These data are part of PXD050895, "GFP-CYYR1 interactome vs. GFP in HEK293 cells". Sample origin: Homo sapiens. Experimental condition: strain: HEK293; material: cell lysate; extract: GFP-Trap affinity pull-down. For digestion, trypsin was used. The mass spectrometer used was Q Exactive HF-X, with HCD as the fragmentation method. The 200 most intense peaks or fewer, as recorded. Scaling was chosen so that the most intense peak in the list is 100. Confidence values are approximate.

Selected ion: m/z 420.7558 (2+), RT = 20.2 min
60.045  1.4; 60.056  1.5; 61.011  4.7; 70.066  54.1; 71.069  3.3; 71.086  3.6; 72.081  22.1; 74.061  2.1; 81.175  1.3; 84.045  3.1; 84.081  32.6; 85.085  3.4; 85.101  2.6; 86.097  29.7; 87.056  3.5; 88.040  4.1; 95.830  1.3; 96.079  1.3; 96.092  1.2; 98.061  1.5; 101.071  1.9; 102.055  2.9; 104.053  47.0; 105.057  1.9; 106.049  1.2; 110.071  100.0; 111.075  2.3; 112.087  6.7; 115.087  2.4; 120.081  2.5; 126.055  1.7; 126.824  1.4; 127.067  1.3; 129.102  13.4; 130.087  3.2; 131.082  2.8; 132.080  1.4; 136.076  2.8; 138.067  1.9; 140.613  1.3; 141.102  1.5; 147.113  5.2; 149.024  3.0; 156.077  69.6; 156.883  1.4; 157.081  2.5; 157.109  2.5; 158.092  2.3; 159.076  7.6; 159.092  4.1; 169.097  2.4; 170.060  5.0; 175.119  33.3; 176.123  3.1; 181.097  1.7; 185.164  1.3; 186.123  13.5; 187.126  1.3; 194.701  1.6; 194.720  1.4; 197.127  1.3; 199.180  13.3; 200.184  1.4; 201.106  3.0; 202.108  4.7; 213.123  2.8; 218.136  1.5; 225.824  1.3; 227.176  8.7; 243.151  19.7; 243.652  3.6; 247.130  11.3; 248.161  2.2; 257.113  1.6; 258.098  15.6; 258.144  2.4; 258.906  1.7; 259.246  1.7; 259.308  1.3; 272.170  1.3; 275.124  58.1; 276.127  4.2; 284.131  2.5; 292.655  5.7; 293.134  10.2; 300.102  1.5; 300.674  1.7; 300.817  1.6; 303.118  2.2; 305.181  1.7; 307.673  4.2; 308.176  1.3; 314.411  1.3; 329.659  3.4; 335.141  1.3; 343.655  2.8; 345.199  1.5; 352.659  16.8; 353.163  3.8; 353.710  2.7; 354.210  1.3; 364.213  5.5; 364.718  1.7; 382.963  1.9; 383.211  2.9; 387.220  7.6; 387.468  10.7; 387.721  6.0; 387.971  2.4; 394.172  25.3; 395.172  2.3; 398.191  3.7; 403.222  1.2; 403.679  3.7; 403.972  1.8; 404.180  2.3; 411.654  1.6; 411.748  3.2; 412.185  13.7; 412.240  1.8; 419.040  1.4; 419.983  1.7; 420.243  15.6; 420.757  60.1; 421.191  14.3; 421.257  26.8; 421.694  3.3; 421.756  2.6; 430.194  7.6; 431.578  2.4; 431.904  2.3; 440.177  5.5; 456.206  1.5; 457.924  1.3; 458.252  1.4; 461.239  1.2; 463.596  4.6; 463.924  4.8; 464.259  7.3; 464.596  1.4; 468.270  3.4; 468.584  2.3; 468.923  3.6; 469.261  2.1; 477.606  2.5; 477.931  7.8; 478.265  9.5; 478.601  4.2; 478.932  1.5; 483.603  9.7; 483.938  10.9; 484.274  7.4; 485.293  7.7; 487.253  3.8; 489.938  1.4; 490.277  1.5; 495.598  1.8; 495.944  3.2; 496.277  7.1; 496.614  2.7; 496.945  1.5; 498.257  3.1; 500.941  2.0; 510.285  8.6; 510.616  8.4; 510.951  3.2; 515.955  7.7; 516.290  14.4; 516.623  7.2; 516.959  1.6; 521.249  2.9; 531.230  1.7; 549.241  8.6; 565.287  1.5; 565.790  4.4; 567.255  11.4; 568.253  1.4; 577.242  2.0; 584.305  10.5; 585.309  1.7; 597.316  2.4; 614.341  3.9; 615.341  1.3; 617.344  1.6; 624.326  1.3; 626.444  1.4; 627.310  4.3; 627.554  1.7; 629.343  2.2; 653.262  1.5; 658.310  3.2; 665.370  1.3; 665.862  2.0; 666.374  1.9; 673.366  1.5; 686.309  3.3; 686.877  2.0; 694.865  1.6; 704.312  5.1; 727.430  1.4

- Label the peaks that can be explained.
  175.119 is y1, 485.293 is y4, 243.151 is y4^2, 614.341 is y5, 307.673 is y5^2, 727.430 is y6, 364.213 is y6^2, 227.176 is b2, 510.285 is b5, 157.109 is y1-H2O, 158.092 is y1-NH3, 468.270 is y4-NH3, 597.316 is y5-NH3, 199.180 is a2, 411.748 is precursor-H2O^2, 412.240 is precursor-NH3^2, 420.757 is precursor^2, 70.066 is P immonium, 84.045 is E-H2O immonium, 86.097 is L/I immonium, 102.055 is E immonium, 112.087 is R-NH3 immonium, 71.069 is P immonium isotope, 176.123 is y1 isotope, 200.184 is a2 isotope, 243.652 is y4^2 isotope, 308.176 is y5^2 isotope, 364.718 is y6^2 isotope, 421.257 is precursor^2 isotope, 421.756 is precursor^2 2nd isotope, 615.341 is y5 isotope

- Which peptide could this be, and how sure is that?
  ILEPGRR
Match probability: 0.95

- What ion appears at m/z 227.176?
  The peak at m/z 227.176 belongs to b2, i.e. the first 2 residues (IL), charge 1+.

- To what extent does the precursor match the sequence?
  Calculation gives m/z 420.7561, hence an error of -0.8 ppm.

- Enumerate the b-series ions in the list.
  b2 and b5.